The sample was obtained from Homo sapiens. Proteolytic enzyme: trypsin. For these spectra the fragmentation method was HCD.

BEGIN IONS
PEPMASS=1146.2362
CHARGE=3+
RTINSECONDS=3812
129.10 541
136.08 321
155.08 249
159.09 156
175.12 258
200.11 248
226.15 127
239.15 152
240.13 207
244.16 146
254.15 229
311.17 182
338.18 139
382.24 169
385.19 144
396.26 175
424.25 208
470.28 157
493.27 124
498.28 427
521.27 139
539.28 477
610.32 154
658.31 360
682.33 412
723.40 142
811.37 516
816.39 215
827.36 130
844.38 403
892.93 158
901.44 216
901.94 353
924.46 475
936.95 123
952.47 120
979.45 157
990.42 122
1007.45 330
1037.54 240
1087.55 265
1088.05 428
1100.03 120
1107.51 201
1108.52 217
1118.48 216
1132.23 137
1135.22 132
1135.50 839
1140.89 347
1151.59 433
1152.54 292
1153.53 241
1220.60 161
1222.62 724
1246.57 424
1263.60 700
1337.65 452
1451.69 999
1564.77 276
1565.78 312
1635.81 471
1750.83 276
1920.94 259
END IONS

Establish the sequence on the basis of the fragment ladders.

The 3+ precursor ion, m/z 1146.2362, has neutral mass 3435.687 Da.

Take water plus a proton (19.018) as the start and read the y series from the C-terminus:
y1 175.12: +156.10 = R
y2 338.18: +163.06 = Y
y? 682.33: +344.15 = a gap of unknown composition
y? 811.37: +129.04 = E
y? 924.46: +113.09 = L/I
y? 1037.54: +113.08 = L/I
y? 1151.59: +114.05 = N
y? 1222.62: +71.03 = A
y? 1337.65: +115.03 = D
y? 1451.69: +114.04 = N
y? 1564.77: +113.08 = L/I
y? 1635.81: +71.04 = A
y? 1750.83: +115.02 = D
y? 1920.94: +170.11 = a gap consistent with A + V, or G + L/I
Remaining mass between the last y ion and MH+: 1515.75 = a gap of unknown composition

b ladder, starting at 1.007 for a proton, read from the N-terminus:
b? 200.11: +199.10 = a gap consistent with A + Q
b? 385.19: +185.08 = a gap consistent with A + N, or G + Q
b? 498.28: +113.09 = L/I
b? 658.31: +160.03 = C(+57.02)
b? 844.38: +186.07 = W
b? 1007.45: +163.07 = Y
b? 1135.50: +128.05 = Q
b? 1263.60: +128.10 = K

Between the cleavages of b 1263.60 and y 1920.94, by the precursor mass: 253.16 = a gap consistent with P + R

From these steps alone: [gap 199.10][gap 185.08]LC(cam)WYQK[gap 253.16][gap 170.11]DALNDANLLE[gap 344.15]YR. Any L could be I.

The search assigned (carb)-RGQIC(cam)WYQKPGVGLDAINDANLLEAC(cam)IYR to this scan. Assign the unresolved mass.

199.10: (carb)-R, 199.107 by calculation
185.08: GQ, 185.080 by calculation
253.16: PGV, 253.143 by calculation
170.11: GL, 170.106 by calculation
344.15: AC(cam)I, 344.152 by calculation
The whole peptide comes to 3435.682 Da, against 3435.687 measured.

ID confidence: 0.99
Peak annotations:
1451.69,y12
1135.50,b8
1222.62,y10
1263.60,b9
811.37,y6
539.28,internal PGVGLD
924.46,y7
1635.81,y14
1337.65,y11
1151.59,y9
1088.05,y20++ iso1
498.28,b4
1246.57,b9-NH3
682.33,y5
844.38,b6
658.31,b5
901.94,b15++ iso1
1007.45,b7
136.08,immonium Y
1565.78,y13 iso1
1750.83,y15
1564.77,y13
1087.55,y20++
1920.94,y17
175.12,y1
155.08,internal PG
200.11,b1
1037.54,y8
254.15,internal PGV
901.44,b15++
1118.48,b8-NH3
816.39,a6
424.25,internal PGVGL
1107.51,a8
311.17,internal PGVG
382.24,internal KPGV
892.93,b15-NH3++
470.28,a4
979.45,a7
159.09,immonium W
385.19,b3
338.18,y2
827.36,b6-NH3
226.15,internal KP
936.95,b16++
990.42,b7-NH3
952.47,y17-NH3++